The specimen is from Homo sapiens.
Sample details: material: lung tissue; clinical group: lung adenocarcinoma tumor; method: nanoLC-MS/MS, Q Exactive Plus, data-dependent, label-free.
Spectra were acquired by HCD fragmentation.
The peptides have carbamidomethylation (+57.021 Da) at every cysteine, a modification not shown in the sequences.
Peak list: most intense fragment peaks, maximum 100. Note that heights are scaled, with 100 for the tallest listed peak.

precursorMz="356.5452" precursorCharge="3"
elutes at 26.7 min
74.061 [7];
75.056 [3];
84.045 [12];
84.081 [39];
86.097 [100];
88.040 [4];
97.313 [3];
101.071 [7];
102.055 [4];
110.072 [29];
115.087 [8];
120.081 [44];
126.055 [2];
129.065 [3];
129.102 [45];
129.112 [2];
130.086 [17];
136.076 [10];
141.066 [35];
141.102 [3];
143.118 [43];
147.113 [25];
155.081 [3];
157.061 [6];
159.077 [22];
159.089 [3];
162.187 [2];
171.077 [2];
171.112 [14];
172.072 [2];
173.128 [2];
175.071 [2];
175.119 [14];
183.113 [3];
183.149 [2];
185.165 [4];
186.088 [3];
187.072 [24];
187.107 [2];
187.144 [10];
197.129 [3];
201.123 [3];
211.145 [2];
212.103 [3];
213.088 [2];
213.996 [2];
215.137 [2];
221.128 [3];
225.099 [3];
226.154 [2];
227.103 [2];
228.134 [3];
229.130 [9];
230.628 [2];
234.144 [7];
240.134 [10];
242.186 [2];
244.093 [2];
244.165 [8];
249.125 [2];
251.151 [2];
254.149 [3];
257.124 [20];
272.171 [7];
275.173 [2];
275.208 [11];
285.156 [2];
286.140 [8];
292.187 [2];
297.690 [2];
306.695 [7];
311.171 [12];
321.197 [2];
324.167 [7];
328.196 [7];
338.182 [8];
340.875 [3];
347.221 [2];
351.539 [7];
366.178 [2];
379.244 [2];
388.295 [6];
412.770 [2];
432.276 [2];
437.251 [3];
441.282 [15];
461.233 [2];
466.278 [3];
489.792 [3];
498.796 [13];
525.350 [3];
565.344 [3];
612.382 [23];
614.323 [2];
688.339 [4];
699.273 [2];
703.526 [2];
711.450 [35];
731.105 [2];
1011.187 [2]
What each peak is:
147.11  y1
74.06  y1^2
275.21  y2
388.30  y3
525.35  y4
612.38  y5
306.70  y5^2
711.45  y6
412.77  y7^2
441.28  y8^2
498.80  y9^2
187.07  b2
244.09  b3
129.10  y1-H2O
130.09  y1-NH3
297.69  y5-H2O^2
347.22  y6-H2O^2
432.28  y8-H2O^2
489.79  y9-H2O^2
159.08  a2
286.14  internal-DGI
324.17  internal-VSH
338.18  internal-SHL
379.24  internal-HLK
437.25  internal-IVSH
466.28  internal-SHLK
84.08  Imm-K-NH3
86.10  Imm-L/I
88.04  Imm-D
110.07  Imm-H
Putative peptide: ADGIVSHLKK [99%]
Mods: none
Chemical formula: C47H82N14O14
Theoretical neutral mass: 1066.6135 Da
Mass error: +0.3 ppm
Share of listed intensity explained: 53%
Backbone bonds with an ion: 9 of 9
Protein match: Protein disulfide-isomerase A3 (PDIA3, P30101)